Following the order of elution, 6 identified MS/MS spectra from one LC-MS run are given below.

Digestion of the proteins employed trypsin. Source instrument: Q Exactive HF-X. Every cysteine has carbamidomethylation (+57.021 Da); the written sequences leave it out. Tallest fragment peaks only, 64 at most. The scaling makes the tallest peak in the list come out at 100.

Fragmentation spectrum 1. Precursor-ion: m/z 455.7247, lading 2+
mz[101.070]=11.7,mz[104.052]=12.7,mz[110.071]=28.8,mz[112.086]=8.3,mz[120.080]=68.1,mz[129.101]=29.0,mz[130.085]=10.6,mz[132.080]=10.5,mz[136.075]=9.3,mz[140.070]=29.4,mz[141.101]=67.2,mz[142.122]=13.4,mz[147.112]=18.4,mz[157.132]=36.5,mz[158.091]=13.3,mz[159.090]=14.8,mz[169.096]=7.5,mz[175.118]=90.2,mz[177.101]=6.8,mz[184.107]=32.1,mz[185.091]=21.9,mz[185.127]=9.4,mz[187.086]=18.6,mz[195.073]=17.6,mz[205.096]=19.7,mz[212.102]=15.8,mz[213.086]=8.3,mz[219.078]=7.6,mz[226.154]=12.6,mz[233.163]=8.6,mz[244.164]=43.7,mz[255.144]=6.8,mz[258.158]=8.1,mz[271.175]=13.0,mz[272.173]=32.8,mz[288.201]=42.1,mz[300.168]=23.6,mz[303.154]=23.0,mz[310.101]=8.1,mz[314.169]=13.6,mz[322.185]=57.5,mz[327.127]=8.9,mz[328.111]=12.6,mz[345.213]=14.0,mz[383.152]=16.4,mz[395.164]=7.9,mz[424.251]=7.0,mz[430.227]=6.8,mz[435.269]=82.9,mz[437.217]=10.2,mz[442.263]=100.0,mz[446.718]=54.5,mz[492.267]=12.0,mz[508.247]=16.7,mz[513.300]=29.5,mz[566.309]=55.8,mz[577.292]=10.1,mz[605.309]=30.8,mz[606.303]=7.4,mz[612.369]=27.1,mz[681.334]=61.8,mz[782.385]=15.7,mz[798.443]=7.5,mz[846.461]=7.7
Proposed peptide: FGTPADFR
Estimated probability: 0.95
Not ruled out: none close
Measured neutral mass: 909.435 Da
Fragment assignments: y1 = 175.118, F immonium = 120.080, y2 = 322.185, precursor-H2O++ = 446.718, y5++ = 303.154, b2 = 205.096, b2-H2O = 187.086, y4 = 508.247, y1-NH3 = 158.091, y3 = 437.217, R-NH3 immonium = 112.086, a2 = 177.101
Further peaks fit a co-eluting peptide: LWVAPPTK, 2+, precursor 456.27. Ions: y1 = 147.112, b2 = 300.168, y3 = 345.213, y4 = 442.263, y5 = 513.300, y6 = 612.369, y7 = 798.443

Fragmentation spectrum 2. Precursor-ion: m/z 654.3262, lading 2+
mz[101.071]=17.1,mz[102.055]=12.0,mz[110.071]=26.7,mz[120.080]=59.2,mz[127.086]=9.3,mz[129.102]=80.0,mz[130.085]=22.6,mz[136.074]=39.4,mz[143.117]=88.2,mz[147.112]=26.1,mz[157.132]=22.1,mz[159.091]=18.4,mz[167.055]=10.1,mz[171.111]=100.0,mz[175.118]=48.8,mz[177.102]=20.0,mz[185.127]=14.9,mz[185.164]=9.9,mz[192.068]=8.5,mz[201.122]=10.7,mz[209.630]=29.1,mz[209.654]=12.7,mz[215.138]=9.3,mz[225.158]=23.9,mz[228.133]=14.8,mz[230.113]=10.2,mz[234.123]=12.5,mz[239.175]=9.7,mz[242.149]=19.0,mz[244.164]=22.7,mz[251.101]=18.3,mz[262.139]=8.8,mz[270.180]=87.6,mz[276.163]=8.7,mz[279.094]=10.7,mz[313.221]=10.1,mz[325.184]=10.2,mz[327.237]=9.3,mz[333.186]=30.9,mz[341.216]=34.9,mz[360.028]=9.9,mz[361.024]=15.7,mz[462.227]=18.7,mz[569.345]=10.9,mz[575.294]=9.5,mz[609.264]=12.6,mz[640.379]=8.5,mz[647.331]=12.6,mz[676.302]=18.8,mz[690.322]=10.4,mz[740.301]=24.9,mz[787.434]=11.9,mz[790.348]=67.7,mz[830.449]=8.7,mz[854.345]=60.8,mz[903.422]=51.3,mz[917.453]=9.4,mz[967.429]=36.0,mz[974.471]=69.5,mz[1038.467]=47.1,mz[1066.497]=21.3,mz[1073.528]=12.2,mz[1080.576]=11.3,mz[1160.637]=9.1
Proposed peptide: GLVALNMM(+15.99)EGTR
Estimated probability: 0.95
Not ruled out: none close
Measured neutral mass: 1306.638 Da
Fragment assignments: b2 = 171.111, a2 = 143.117, b3 = 270.180, y9-CH4SO = 974.471, y7-CH4SO = 790.348, y7 = 854.345, y1 = 175.118, y9 = 1038.467, y8 = 967.429, b4 = 341.216, y3 = 333.186, y6 = 740.301, y6-CH4SO = 676.302, y4 = 462.227, y5 = 609.264, y10-CH4SO = 1073.528, E immonium = 102.055, a4 = 313.221, y2 = 276.163

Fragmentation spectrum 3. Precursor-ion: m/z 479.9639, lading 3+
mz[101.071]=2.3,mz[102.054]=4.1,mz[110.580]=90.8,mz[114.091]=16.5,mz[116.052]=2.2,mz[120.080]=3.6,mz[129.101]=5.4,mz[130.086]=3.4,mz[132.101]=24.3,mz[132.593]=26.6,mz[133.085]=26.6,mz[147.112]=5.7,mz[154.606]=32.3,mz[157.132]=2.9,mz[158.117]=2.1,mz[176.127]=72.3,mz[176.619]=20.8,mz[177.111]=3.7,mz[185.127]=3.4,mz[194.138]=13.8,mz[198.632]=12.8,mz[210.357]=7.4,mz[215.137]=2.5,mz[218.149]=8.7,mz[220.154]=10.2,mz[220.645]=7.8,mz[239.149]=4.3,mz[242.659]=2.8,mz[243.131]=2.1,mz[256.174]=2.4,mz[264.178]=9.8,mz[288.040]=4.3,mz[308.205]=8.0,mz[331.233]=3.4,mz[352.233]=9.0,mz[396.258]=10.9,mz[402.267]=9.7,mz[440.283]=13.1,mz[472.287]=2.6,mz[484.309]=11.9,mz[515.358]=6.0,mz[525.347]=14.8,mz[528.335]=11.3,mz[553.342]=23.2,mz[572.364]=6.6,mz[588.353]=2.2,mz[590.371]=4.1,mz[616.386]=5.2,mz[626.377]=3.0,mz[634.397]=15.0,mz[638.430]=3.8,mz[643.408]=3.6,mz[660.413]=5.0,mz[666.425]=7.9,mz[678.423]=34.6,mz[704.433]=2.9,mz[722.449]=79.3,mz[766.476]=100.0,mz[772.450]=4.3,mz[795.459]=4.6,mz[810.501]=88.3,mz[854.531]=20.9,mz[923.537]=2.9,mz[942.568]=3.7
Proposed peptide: VRPSILEQIAIAK
Estimated probability: 0.90
Not ruled out: none close
Measured neutral mass: 1436.870 Da
Fragment assignments: b5 = 553.342, a5 = 525.347, y4 = 402.267, y2 = 218.149, b6 = 666.425, y5 = 515.358, y1 = 147.112, y1-H2O = 129.101, b7 = 795.459, y7 = 772.450, b2-NH3 = 239.149, E immonium = 102.054, a6 = 638.430, y6 = 643.408, b2-NH3++ = 120.080, y3 = 331.233, y1-NH3 = 130.086, y6-NH3 = 626.377, b8 = 923.537, b2 = 256.174, Q immonium = 101.071

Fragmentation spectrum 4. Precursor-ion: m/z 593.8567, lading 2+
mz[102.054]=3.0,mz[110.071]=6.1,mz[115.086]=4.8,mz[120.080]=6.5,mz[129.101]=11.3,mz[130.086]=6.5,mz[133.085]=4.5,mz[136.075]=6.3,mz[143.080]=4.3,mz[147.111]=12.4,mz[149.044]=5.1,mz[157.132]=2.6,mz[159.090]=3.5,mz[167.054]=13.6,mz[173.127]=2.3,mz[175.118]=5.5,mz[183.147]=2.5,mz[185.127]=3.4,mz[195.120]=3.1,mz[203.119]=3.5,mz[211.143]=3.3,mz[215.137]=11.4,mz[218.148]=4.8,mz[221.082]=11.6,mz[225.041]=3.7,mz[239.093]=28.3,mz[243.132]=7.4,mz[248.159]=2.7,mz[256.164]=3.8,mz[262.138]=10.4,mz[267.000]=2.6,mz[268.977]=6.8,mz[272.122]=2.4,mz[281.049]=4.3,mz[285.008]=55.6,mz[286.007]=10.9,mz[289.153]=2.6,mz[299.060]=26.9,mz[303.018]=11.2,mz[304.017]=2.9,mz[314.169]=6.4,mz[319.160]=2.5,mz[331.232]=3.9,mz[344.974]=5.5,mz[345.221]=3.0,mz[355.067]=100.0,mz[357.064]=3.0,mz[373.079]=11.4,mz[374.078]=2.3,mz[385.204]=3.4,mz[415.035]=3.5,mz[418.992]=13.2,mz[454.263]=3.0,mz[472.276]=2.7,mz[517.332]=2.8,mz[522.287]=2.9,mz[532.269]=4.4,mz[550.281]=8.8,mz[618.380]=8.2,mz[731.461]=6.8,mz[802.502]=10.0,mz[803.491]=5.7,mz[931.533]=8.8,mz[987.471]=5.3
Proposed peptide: AAIEALTSVLAK
Estimated probability: 0.90
Not ruled out: none close
Measured neutral mass: 1185.699 Da
Fragment assignments: y1 = 147.111, y1-H2O = 129.101, y8 = 802.502, y9 = 931.533, y6 = 618.380, y7 = 731.461, y1-NH3 = 130.086, y2 = 218.148, a2 = 115.086, b2 = 143.080, y3 = 331.232, b3 = 256.164, b4 = 385.204, E immonium = 102.054, y5 = 517.332

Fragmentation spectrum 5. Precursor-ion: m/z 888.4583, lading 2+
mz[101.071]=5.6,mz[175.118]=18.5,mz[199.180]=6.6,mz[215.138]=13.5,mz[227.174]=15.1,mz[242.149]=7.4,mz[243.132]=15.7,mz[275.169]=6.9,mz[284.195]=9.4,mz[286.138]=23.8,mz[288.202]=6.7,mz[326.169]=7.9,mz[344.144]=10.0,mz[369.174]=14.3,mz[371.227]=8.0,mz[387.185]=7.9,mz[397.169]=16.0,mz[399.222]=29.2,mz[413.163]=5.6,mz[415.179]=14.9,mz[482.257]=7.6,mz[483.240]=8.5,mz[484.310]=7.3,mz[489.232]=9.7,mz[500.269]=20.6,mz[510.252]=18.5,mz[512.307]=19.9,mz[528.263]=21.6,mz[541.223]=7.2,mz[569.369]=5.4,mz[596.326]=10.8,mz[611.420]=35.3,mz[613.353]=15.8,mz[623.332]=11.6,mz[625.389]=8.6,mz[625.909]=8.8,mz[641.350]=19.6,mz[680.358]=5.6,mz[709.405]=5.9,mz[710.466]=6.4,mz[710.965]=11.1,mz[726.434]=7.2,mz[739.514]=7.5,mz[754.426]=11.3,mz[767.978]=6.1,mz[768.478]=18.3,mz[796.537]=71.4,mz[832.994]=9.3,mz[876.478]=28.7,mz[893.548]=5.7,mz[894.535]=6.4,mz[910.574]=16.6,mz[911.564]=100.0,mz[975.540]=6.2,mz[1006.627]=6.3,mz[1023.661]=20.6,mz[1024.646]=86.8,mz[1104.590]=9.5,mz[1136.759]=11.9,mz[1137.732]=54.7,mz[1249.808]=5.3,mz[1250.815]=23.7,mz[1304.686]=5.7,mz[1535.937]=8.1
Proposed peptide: DDIQSIEVPVEYIAGK
Estimated probability: 0.90
Not ruled out: none close
Measured neutral mass: 1774.902 Da
Fragment assignments: y8 = 876.478, b3 = 344.144, y10 = 1104.590, y4-NH3 = 371.227, b5-H2O = 541.223, y3 = 275.169, y9 = 975.540, y6 = 680.358, Q immonium = 101.071

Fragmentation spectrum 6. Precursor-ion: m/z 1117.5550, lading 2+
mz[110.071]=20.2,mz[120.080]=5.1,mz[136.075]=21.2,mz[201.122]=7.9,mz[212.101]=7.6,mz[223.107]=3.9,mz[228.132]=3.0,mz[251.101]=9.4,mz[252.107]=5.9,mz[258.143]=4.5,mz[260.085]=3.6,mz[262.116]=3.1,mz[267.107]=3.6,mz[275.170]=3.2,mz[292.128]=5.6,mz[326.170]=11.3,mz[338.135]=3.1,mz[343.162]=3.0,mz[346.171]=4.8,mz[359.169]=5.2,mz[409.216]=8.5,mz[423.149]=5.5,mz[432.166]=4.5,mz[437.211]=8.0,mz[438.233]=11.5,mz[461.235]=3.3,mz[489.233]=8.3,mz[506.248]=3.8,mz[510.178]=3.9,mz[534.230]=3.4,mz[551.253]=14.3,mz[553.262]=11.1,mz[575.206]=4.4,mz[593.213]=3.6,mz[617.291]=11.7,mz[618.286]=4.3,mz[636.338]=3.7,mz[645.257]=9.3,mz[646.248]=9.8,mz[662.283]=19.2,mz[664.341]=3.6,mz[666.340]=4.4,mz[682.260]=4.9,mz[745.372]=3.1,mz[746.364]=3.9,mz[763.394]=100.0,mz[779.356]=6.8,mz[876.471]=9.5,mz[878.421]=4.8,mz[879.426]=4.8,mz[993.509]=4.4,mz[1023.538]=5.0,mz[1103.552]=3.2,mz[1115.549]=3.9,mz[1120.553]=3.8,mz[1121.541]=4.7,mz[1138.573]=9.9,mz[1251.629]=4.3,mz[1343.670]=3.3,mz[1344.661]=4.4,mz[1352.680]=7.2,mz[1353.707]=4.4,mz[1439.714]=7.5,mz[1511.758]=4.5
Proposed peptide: ISYSGDTASTIDFIPLDYQK
Estimated probability: 0.90
Not ruled out: none close
Measured neutral mass: 2233.095 Da
Fragment assignments: y6 = 763.394, Y immonium = 136.075, int. PLDYQ = 617.291, y3 = 438.233, int. PLD = 326.170, y4 = 553.262, y9 = 1138.573, y7 = 876.471, int. SY = 251.101, int. PLDY = 489.233, b2 = 201.122, int. YQ = 292.128, int. YSGD = 423.149, F immonium = 120.080, y8 = 1023.538, b3-H2O = 346.171, y9-NH3 = 1121.541, y2-NH3 = 258.143, y5 = 666.340, int. SY-CO = 223.107, y6-NH3 = 746.364, y9-H2O = 1120.553, int. SGD = 260.085, y2 = 275.170, int. SYS = 338.135